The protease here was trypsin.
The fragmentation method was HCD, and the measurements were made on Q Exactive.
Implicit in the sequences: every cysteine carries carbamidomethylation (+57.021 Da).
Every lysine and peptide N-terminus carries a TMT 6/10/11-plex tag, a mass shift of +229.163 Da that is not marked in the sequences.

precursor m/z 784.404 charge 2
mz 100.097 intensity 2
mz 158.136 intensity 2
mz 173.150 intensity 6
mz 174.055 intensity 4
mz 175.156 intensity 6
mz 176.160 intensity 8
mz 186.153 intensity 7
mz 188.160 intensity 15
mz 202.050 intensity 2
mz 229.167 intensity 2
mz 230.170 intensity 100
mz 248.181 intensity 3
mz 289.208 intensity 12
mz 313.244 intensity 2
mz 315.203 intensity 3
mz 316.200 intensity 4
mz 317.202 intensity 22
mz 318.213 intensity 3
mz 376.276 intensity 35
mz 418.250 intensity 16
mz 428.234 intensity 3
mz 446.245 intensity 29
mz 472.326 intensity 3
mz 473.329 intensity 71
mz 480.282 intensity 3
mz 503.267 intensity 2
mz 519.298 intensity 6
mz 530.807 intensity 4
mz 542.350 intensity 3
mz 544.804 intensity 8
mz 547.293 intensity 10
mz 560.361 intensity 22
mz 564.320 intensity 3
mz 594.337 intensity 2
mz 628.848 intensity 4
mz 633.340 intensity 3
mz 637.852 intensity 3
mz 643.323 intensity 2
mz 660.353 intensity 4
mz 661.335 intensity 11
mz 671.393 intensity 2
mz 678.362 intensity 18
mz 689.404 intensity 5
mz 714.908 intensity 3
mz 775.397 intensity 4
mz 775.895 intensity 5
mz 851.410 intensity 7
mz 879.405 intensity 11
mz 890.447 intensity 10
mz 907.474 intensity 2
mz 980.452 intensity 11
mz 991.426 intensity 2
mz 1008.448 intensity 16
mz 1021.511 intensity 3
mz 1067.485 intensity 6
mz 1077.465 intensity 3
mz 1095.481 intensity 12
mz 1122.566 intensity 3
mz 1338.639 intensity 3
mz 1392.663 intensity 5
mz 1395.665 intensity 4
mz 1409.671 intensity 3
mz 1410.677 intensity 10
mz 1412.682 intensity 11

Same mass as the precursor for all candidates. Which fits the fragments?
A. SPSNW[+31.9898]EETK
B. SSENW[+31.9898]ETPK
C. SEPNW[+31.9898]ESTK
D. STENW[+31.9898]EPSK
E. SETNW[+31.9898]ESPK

Candidate E. Matched b and y ions: 2 for A, 4 for B, 4 for C, 11 for D and 14 for E.

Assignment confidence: 90%
Peaks accounted for:
230.170  tag ion
289.208  a1
317.202  b1
376.276  y1
418.250  a2
428.234  b2-18
446.245  b2
473.329  y2
519.298  a3
542.350  y3-18
547.293  b3
560.361  y3
633.340  a4
643.323  b4-18
661.335  b4
671.393  y4-18
689.404  y4
775.397  precursor-18^2
775.895  precursor-17^2
851.410  a5
879.405  b5
890.447  y5-17
907.474  y5
980.452  a6
991.426  b6-17
1008.448  b6
1021.511  y6
1067.485  a7
1077.465  b7-18
1095.481  b7
1122.566  y7